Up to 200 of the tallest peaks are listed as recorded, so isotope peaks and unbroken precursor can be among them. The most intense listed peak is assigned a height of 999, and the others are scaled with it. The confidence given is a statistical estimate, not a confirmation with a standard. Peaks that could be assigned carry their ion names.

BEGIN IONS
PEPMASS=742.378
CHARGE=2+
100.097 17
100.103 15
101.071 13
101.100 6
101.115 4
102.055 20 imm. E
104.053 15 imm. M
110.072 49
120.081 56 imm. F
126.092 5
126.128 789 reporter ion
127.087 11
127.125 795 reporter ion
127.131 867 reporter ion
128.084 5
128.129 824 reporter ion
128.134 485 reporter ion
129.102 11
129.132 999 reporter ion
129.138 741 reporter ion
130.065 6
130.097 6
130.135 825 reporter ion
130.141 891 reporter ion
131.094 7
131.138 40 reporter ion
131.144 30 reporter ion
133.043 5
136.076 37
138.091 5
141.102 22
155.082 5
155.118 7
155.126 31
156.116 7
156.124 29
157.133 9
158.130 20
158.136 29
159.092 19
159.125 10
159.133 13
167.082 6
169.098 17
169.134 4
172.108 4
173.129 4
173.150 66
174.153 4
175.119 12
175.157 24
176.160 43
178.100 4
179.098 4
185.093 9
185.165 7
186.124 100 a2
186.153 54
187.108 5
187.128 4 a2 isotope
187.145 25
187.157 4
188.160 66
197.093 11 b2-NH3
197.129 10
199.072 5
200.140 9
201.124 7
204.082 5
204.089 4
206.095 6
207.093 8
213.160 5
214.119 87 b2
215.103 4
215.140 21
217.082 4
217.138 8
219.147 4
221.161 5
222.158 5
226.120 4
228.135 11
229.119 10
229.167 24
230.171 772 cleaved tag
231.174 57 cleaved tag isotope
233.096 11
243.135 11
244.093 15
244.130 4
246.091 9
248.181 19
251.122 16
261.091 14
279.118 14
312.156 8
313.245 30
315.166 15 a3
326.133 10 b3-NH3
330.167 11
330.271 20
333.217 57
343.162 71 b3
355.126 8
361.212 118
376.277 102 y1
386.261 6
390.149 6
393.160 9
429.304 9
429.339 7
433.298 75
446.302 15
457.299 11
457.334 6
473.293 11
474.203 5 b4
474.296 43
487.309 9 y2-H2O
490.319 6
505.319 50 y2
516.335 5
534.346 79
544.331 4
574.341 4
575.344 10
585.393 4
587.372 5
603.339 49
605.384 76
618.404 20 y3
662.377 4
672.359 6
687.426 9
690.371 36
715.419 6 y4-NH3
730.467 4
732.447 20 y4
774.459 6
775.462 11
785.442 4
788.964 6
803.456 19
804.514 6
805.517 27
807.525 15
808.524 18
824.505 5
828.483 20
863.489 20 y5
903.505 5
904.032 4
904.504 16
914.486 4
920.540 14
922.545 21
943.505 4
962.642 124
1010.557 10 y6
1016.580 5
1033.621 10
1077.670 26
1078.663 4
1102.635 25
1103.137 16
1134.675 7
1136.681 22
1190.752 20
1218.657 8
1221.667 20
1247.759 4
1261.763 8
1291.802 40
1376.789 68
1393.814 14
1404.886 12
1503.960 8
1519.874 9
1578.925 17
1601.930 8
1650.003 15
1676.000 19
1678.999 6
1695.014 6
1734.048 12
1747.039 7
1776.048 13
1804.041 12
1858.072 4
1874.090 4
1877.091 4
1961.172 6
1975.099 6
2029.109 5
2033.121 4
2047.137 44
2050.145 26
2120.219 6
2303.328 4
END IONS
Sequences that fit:
* NVEMFMNIEK(tmt), near certain
Monoisotopic mass: 1482.7414 Da
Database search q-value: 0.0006
Source protein: SWI/SNF complex subunit SMARCC1 (SMARCC1, Q92922)

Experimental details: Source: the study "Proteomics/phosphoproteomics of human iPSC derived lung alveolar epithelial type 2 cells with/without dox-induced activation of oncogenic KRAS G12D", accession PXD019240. Material from Homo sapiens was analysed. Sample details: strain: iPSC line with NKX2-1 GFP and SFTPC tdTomato reporters; material: iPSC-derived alveolar epithelial type 2 cells; genotype: doxycycline-inducible KRAS G12D in AAVS1; extract: whole proteome; tmt mix: doxycycline vs vehicle. Protease used: trypsin. Recorded on Q Exactive HF-X. Fragments with a clear isotope pattern were recalculated as singly charged ions.